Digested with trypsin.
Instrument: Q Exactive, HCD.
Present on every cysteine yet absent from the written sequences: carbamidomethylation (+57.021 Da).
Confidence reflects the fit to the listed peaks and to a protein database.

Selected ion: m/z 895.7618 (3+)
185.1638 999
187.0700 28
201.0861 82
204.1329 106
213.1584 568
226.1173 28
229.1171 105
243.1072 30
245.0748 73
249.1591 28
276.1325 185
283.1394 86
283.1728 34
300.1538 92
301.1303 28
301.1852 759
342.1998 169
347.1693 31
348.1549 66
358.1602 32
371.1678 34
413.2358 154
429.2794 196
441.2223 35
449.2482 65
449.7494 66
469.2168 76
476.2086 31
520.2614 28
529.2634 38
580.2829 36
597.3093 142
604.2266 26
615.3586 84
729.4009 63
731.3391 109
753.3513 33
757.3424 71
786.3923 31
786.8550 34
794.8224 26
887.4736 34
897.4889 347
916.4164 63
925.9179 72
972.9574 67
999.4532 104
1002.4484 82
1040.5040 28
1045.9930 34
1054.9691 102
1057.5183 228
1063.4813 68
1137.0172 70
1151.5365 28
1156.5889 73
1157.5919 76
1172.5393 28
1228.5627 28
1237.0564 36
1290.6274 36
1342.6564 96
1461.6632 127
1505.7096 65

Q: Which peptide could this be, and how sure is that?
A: LVEAFQFTDEYGEVCPANWKPGK
Est. probability: 0.99

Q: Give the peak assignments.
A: 185.1638 a2; 301.1852 y3; 213.1584 b2; 897.4889 y8; 1057.5183 y9; 429.2794 y4; 276.1325 int(FQ); 342.1998 b3; 413.2358 b4; 597.3093 int(PANWK); 204.1329 y2; 229.1171 int(VE); 999.4532 y17^2+; 1054.9691 y18-17^2+; 1342.6564 y12; 300.1538 int(VEA); 283.1394 int(PAN); 615.3586 y5; 201.0861 int(EA); 469.2168 int(PANW); 1157.5919 y10 isotope; 1156.5889 y10; 245.0748 int(DE); 925.9179 y16^2+; 1137.0172 y19^2+; 1063.4813 y18^2+; 348.1549 int(EAF); 449.7494 y8^2+ isotope; 1505.7096 y13; 449.2482 y8^2+; 729.4009 y6; 529.2634 y9^2+; 1237.0564 y21^2+; 283.1728 y3-18; 476.2086 int(EAFQ); 347.1693 int(AFQ); 187.0700 int(GE); 301.1303 int(NW); 1172.5393 y20^2+

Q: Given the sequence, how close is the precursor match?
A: That is an error of +2.0 ppm, since the calculated m/z is 895.7600.

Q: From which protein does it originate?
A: thioredoxin-dependent peroxiredoxin (TRIADDRAFT_27372, B3S1P8, Trichoplax adhaerens), residues 156 to 178.

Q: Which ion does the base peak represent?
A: mz=185.1638; ion=a2; description=the first 2 residues (LV), charge 1+, minus CO

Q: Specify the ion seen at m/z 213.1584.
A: m/z 213.1584 is assigned as b2, that is, the first 2 residues (LV), charge 1+.